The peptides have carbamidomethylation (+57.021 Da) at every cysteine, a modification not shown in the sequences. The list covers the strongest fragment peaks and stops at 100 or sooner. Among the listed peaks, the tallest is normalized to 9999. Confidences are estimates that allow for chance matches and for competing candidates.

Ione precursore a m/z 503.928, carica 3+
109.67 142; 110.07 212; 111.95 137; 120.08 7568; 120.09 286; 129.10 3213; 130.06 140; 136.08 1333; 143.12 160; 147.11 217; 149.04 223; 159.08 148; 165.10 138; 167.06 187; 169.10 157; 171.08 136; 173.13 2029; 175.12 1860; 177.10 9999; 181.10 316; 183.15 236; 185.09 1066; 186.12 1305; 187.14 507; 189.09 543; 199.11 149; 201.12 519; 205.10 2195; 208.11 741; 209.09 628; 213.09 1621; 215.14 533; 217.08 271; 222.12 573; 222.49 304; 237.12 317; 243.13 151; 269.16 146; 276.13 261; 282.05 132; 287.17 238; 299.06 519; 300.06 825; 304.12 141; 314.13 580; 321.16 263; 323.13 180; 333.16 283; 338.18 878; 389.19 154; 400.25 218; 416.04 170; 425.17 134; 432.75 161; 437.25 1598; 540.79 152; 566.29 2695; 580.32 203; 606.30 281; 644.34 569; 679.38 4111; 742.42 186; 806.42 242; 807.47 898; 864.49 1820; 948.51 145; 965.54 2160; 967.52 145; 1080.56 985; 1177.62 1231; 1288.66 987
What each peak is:
175.12  y1
338.18  y2
437.25  y3
566.29  y4
679.38  y5
807.47  y6
864.49  y7
432.75  y7²⁺
965.54  y8
1080.56  y9
540.79  y9²⁺
1177.62  y10
205.10  b2
333.16  b3
321.16  y2-NH3
948.51  y8-NH3
580.32  y10-H2O²⁺
1288.66  y11-NH3
644.34  y11-H2O²⁺
177.10  a2
159.08  int TG
185.09  int PD-CO
186.12  int GK
189.09  int DT-CO
213.09  int PD
215.14  int LE-CO
217.08  int DT
243.13  int LE
269.16  int TGK-H2O
276.13  int FQ
287.17  int TGK
314.13  int PDT
120.08  immonium F
136.08  immonium Y
Match: GFQPDTGKLEVYR
Confidence: 0.99
Molecular formula: C68H104N18O21; Calculated monoisotopic mass: 1508.7623 Da; Explained intensity: 77%; Backbone bonds with an ion: 11 of 12; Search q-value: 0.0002; Neutral mass: 1508.762 Da

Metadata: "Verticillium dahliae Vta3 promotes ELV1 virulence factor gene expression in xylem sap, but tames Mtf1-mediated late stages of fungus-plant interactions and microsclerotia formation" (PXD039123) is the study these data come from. The sample originates from Verticillium dahliae JR2. Experimental condition: strain: JR2; material: mycelium; medium: potato dextrose medium; time: 5 days growth; extract: GFP-Trap pull-down eluate. Proteolytic enzyme: trypsin. Source instrument: Q Exactive HF. Where isotope peaks gave a fragment's charge, it was converted to its singly charged m/z.